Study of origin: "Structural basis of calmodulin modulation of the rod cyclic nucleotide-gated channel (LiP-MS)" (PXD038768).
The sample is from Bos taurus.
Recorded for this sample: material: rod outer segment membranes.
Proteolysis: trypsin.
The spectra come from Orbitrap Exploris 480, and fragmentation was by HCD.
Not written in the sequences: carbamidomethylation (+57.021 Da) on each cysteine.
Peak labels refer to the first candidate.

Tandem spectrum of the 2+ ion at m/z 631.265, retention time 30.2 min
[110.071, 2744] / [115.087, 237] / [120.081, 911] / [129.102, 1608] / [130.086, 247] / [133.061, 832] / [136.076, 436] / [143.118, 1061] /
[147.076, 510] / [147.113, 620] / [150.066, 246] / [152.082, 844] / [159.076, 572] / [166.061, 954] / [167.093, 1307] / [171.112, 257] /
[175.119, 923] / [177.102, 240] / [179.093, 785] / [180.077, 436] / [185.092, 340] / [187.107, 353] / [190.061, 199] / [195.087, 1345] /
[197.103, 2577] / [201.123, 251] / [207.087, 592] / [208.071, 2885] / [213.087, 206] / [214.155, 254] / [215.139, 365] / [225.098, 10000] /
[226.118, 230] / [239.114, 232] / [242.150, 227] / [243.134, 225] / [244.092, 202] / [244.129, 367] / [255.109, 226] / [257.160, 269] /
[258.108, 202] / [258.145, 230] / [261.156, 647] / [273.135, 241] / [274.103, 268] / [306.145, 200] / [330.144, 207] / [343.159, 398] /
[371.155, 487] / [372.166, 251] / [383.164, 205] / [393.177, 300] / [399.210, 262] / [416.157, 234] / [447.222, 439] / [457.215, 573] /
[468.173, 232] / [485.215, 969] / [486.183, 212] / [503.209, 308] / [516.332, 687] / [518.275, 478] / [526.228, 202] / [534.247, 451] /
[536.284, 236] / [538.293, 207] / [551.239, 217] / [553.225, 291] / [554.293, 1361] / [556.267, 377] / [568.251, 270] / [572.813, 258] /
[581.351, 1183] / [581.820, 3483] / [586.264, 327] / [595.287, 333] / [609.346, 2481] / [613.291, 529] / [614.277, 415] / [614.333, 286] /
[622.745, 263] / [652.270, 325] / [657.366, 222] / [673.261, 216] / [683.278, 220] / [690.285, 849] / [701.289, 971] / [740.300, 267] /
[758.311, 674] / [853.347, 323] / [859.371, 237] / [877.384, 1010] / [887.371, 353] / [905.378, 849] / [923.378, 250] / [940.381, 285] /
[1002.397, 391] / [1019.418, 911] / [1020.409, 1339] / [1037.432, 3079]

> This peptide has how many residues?
It has 11 residues.

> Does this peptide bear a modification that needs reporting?
Nope.

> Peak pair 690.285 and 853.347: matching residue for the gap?
The match is tyrosine (Y): gap 163.062, residue mass 163.063.

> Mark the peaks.
imm(H) 110.071; imm(F) 120.081; y(1) 133.061; imm(Y) 136.076; a(2) 197.103; b(2)-18 207.087; b(2) 225.098; internal TDG 274.103; internal HPSY 485.215; y(5) 553.225; internal PSYHT 586.264; y(6)-17 673.261; y(6) 690.285; internal PSYHTD 701.289; y(7) 853.347; y(8) 940.381; y(9)-18 1019.418; y(9)-17 1020.409; y(9) 1037.432

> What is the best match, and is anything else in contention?
SHPSYHTDGFN (0.99)

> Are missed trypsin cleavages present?
None present.

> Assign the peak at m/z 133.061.
The ion y(1) gives the peak at m/z 133.061; it corresponds to the last residue (N), charge 1+.

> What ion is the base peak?
That's b(2) at m/z 225.098, in other words the first 2 residues (SH), charge 1+.

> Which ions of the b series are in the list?
b2.